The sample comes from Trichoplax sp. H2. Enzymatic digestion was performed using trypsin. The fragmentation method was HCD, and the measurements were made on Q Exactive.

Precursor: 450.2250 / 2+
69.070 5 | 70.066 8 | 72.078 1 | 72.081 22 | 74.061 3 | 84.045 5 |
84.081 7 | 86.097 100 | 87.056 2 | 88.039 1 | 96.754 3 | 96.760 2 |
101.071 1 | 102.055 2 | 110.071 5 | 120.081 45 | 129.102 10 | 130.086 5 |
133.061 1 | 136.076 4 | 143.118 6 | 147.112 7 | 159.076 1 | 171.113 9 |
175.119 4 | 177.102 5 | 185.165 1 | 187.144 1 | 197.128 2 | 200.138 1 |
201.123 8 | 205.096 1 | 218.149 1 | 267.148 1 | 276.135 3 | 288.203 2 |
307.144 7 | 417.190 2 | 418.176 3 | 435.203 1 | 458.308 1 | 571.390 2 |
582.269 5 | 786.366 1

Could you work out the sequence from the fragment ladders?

Since the precursor at m/z 450.2250 has charge 2+, its neutral mass is 898.435 Da.

The y ions, taken from the C-terminus, build up from water plus a proton (19.018):
y1 147.112: +128.094 = K
y2 307.144: +160.032 = C(+57.02)
y3 435.203: +128.059 = Q
y4 582.269: +147.066 = F
y6 786.366: +204.097 = possibly F + G (order not shown)
From the final y ion to the full peptide (MH+): 113.08 = L/I

So far the sequence reads L<204.097>FQC[+57.0215]K, with masses in place of the unread parts. L is written for L/I.

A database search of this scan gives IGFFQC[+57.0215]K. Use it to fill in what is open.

204.097: GF, 204.090 by calculation
Total: 898.437 Da calculated, 898.435 Da from the precursor.

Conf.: very high
Assigned peaks: y(1) 147.11, y(2) 307.14, y(3) 435.20, y(4) 582.27, y(6) 786.37, b(2) 171.11, y(1)-H2O 129.10, y(1)-NH3 130.09, y(3)-H2O 417.19, y(3)-NH3 418.18, a(2) 143.12, internal GF-CO 177.10, internal GF 205.10, internal FQ 276.14, imm. Q-NH3 84.05, imm. K-NH3 84.08, imm. L/I 86.10, imm. Q 101.07, imm. F 120.08